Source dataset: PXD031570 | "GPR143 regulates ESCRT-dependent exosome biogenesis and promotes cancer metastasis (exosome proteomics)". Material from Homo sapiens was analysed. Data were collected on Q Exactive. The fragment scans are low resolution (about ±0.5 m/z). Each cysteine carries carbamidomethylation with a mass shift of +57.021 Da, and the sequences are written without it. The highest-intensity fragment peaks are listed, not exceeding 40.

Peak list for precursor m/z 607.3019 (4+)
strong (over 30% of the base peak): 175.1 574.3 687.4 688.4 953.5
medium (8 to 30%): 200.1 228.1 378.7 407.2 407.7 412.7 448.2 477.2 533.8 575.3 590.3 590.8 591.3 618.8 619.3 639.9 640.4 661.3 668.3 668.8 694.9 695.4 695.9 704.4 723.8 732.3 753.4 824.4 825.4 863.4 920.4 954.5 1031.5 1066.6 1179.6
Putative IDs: no peptide assigned